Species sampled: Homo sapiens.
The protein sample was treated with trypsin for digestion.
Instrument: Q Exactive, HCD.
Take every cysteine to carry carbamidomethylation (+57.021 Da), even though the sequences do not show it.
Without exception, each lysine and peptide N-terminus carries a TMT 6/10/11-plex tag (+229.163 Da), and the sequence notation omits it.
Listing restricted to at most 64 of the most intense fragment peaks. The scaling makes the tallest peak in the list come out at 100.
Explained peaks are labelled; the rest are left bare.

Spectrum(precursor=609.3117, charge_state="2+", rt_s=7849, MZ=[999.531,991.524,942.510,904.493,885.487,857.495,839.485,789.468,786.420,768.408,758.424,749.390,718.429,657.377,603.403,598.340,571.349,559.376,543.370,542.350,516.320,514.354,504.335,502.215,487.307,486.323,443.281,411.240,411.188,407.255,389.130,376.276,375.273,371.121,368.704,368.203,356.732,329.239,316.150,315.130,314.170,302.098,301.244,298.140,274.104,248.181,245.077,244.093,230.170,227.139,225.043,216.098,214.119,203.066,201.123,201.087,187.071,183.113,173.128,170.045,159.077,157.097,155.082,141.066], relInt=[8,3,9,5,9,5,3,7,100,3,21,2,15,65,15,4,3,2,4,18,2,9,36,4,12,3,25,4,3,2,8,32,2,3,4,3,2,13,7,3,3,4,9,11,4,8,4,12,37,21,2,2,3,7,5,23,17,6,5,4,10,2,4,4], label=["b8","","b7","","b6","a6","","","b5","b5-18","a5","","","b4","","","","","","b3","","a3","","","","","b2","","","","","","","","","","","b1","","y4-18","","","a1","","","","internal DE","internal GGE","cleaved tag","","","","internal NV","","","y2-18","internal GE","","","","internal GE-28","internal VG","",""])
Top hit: VNVDEVGGEA
Certainty: 99%
PTMs: only the fixed ones; Calculated mass: 1216.6138 Da; Precursor mass error: -4.1 ppm; Matched intensity: 59%; Bonds covered: 8 of 9; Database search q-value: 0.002; From protein: Hemoglobin subunit beta (HBB, P68871); Species: Homo sapiens